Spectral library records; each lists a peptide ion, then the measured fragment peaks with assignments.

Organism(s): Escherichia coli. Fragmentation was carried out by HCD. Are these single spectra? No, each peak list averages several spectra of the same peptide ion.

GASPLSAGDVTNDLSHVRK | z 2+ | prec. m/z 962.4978
(854.955 | 1.00) y16²⁺,
(1340.697 | 0.85) y12,
(1498.766 | 0.53) y14,
(1411.731 | 0.47) y13,
(1069.579 | 0.45) y9,
(898.466 | 0.44) y17²⁺,
(1168.648 | 0.37) y10,
(749.886 | 0.33) y14²⁺,
(739.461 | 0.33) y6,
(314.172 | 0.30),
(953.494 | 0.23) prec-H2O²⁺,
(1283.672 | 0.22) y11,
(183.150 | 0.21) internal PL-CO,
(626.376 | 0.19) y5,
(458.263 | 0.19),
(303.216 | 0.18) y2,
(968.532 | 0.17) y8,
(211.145 | 0.17) internal PL,
(488.289 | 0.16),
(541.265 | 0.16) internal PLSAGD,
(244.167 | 0.15),
(945.478 | 0.15),
(539.344 | 0.15) y4,
(280.167 | 0.14),
(846.449 | 0.14) y16-NH3²⁺,
(566.296 | 0.13) b7-H2O,
(341.221 | 0.13),
(402.284 | 0.12) y3,
(426.238 | 0.12) b5,
(944.481 | 0.12),
(1611.840 | 0.12) y15,
(889.452 | 0.12) b18²⁺,
(854.487 | 0.11) y7,
(295.142 | 0.11) b4-H2O,
(495.258 | 0.11) b6-H2O,
(845.950 | 0.11) y16-H2O²⁺,
(398.243 | 0.11) a5,
(513.268 | 0.11) b6,
(584.305 | 0.11) b7,
(734.421 | 0.10)
P(correct): 0.99

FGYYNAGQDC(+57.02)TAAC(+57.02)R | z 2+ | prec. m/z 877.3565
(136.076 | 1.00) immonium Y,
(1038.409 | 0.73) y9,
(1109.447 | 0.36) y10,
(1223.487 | 0.33) y11,
(738.302 | 0.29) y6,
(368.161 | 0.25) b3,
(853.329 | 0.23) y7,
(175.119 | 0.14) y1,
(406.186 | 0.14) y3,
(981.386 | 0.12) y8,
(335.149 | 0.11) y2,
(477.224 | 0.11) y4,
(1386.560 | 0.10) y12,
(578.275 | 0.10) y5,
(278.113 | 0.10) internal YN,
(120.081 | 0.09) immonium F,
(299.139 | 0.09),
(600.245 | 0.09),
(323.140 | 0.09),
(205.097 | 0.09) b2,
(437.182 | 0.08),
(1206.461 | 0.07) y11-NH3,
(217.097 | 0.07),
(628.240 | 0.07) b5-NH3,
(407.233 | 0.06),
(465.178 | 0.06),
(508.219 | 0.05),
(349.151 | 0.05) internal YNA,
(503.230 | 0.05),
(1021.382 | 0.05) y9-NH3,
(964.363 | 0.05) y8-NH3,
(257.092 | 0.04),
(671.282 | 0.04),
(860.423 | 0.04),
(859.438 | 0.04),
(716.303 | 0.04) b6,
(158.092 | 0.03) y1-NH3,
(699.278 | 0.03) b6-NH3,
(129.102 | 0.03),
(441.177 | 0.03) internal YYN
P(correct): 0.99